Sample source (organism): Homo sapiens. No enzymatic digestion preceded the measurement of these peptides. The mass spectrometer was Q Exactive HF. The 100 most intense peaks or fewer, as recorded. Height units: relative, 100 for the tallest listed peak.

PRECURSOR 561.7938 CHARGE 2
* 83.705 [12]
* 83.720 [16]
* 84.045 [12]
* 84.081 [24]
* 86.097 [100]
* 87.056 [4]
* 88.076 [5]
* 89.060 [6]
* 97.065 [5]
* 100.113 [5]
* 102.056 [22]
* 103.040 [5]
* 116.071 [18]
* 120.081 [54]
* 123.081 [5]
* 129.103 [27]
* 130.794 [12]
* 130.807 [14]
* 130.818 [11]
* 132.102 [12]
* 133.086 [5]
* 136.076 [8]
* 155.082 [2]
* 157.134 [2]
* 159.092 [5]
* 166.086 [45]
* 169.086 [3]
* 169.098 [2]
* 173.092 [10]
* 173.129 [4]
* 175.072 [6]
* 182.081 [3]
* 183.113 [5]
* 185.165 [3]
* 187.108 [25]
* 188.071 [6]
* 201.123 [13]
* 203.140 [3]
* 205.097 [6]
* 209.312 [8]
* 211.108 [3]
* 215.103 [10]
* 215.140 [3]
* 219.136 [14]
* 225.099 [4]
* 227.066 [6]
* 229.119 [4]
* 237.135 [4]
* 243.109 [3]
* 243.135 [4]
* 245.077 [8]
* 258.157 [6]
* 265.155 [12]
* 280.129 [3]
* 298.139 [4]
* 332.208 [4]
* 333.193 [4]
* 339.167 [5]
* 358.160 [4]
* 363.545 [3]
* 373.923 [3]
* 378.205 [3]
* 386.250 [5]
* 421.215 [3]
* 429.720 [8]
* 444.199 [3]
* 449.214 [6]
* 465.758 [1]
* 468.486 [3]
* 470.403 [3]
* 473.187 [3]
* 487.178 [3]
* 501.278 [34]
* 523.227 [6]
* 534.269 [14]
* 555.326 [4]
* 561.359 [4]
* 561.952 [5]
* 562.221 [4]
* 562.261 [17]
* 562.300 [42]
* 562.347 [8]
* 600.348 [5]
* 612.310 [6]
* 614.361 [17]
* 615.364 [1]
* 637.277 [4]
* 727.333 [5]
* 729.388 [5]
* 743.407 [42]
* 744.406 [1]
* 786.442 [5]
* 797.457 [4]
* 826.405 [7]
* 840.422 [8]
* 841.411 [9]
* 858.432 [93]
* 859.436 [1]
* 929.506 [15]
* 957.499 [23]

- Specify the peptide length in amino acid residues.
  9 residues in total.

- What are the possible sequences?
  RTKDIEDVF
Confidence: 0.99
Other possibilities: none close

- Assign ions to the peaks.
  86.10 immonium L/I, 858.43 b_7, 120.08 immonium F, 166.09 y_1, 743.41 b_6, 501.28 b_4, 187.11 internal DV-CO, 84.08 immonium K-NH3, 957.50 b_8, 102.06 immonium E, 614.36 b_5, 929.51 a_8, 201.12 internal DI-CO, 265.16 y_2, 84.05 immonium E-H2O, 215.10 internal DV, 841.41 b_7-NH3, 245.08 internal ED, 840.42 b_7-H2O, 429.72 b_7 2+, 227.07 internal ED-H2O, 258.16 b_2, 386.25 b_3, 243.14 internal IE, 229.12 internal DI, 358.16 internal DIE, 215.14 internal IE-CO, 473.19 internal DIED, 615.36 b_5 13C, 744.41 b_6 13C, 859.44 b_7 13C

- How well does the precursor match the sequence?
  Against the calculated m/z of 561.7931, the error is +1.2 ppm.